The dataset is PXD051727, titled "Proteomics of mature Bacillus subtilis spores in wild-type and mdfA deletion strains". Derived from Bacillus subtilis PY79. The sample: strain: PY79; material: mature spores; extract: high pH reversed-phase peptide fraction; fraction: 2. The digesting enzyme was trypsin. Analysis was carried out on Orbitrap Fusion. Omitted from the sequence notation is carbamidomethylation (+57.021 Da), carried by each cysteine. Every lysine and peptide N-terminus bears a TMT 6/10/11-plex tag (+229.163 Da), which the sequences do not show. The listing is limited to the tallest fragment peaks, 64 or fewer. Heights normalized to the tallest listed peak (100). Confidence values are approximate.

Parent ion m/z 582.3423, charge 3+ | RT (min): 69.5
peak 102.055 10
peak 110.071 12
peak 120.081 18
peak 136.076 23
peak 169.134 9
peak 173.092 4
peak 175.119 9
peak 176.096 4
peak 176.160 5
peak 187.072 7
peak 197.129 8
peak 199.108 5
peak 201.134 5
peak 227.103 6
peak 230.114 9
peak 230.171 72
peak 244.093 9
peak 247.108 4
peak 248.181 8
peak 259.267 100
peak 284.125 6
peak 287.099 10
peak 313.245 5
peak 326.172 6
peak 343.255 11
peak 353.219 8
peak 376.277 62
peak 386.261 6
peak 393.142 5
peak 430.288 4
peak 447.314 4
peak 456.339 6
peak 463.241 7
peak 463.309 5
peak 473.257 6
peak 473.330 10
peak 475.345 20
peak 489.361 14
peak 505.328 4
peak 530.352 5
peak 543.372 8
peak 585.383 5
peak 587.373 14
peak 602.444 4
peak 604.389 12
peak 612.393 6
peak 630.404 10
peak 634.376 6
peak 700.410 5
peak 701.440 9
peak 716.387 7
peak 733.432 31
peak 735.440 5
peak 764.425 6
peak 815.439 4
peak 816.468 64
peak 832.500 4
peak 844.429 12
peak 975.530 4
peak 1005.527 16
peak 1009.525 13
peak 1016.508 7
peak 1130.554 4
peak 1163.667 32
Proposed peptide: ISLSADPVEEVK
Certainty: confident
Lower-ranked matches: none found
Precursor error: +1.5 ppm
Matched intensity: 41%
Backbone bonds with an ion: 11 of 11
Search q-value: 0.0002
Taxon: Bacillus subtilis
Neutral mass: 1744.005 Da
Marked peaks:
peak 102.055 10 "immonium E"
peak 110.071 12 "n/a"
peak 120.081 18 "n/a"
peak 136.076 23 "n/a"
peak 169.134 9 "n/a"
peak 173.092 4 "n/a"
peak 175.119 9 "n/a"
peak 176.096 4 "n/a"
peak 176.160 5 "n/a"
peak 187.072 7 "n/a"
peak 197.129 8 "n/a"
peak 199.108 5 "n/a"
peak 201.134 5 "n/a"
peak 227.103 6 "n/a"
peak 230.114 9 "n/a"
peak 230.171 72 "intact tag"
peak 244.093 9 "n/a"
peak 247.108 4 "n/a"
peak 248.181 8 "n/a"
peak 259.267 100 "n/a"
peak 284.125 6 "int. ADP"
peak 287.099 10 "n/a"
peak 313.245 5 "n/a"
peak 326.172 6 "int. PVE"
peak 343.255 11 "b1"
peak 353.219 8 "n/a"
peak 376.277 62 "y1"
peak 386.261 6 "n/a"
peak 393.142 5 "n/a"
peak 430.288 4 "b2"
peak 447.314 4 "n/a"
peak 456.339 6 "n/a"
peak 463.241 7 "n/a"
peak 463.309 5 "n/a"
peak 473.257 6 "n/a"
peak 473.330 10 "n/a"
peak 475.345 20 "y2"
peak 489.361 14 "n/a"
peak 505.328 4 "n/a"
peak 530.352 5 "n/a"
peak 543.372 8 "b3"
peak 585.383 5 "n/a"
peak 587.373 14 "n/a"
peak 602.444 4 "n/a"
peak 604.389 12 "y3"
peak 612.393 6 "b4-H2O"
peak 630.404 10 "b4"
peak 634.376 6 "n/a"
peak 700.410 5 "n/a"
peak 701.440 9 "b5"
peak 716.387 7 "n/a"
peak 733.432 31 "y4"
peak 735.440 5 "n/a"
peak 764.425 6 "n/a"
peak 815.439 4 "n/a"
peak 816.468 64 "b6"
peak 832.500 4 "y5"
peak 844.429 12 "n/a"
peak 975.530 4 "n/a"
peak 1005.527 16 "n/a"
peak 1009.525 13 "n/a"
peak 1016.508 7 "n/a"
peak 1130.554 4 "n/a"
peak 1163.667 32 "n/a"